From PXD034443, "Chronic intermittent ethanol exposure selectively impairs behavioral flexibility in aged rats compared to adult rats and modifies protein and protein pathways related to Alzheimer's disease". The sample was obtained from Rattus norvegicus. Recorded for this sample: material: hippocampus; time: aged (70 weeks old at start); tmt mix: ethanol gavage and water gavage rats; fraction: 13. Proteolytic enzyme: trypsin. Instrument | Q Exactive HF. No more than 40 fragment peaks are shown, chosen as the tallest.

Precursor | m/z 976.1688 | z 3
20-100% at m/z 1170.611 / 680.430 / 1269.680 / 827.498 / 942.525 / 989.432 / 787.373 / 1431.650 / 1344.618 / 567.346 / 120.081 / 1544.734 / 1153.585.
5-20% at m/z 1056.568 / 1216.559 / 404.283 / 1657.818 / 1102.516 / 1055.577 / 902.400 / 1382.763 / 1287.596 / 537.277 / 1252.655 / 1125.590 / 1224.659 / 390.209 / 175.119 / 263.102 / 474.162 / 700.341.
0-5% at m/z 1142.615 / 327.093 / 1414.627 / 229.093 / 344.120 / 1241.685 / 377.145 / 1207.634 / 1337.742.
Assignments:
120.081: imm(F)
175.119: y1
229.093: internal NN
263.102: internal FD
344.120: internal DNN
377.145: internal FDN
390.209: y3
404.283: b1
537.277: y4
567.346: b2
680.430: b3
700.341: y5
787.373: y6
827.498: b4
902.400: y7
942.525: b5
989.432: y8
1056.568: b6
1102.516: y9
1142.615: a7
1153.585: b7-NH3
1170.611: b7
1216.559: y10
1241.685: a8
1252.655: b8-NH3
1269.680: b8
1287.596: y11
1344.618: y12
1382.763: b9
1414.627: y13-NH3
1431.650: y13
1544.734: y14
1657.818: y15
Peptide call: [TMTpro]-VYLFDNNVILSGANLSDSYFTNR - high
PTMs: a TMTpro tag on the N-terminus
Molecular formula: C126[13C]7H201N31[15N]2O41
Precursor error: +0.4 ppm
Protein: CDP-diacylglycerol--glycerol-3-phosphate 3-phosphatidyltransferase (Pgs1, A6HL41)
Residues: 220-242
Taxon: Rattus norvegicus
Neutral mass: 2925.485 Da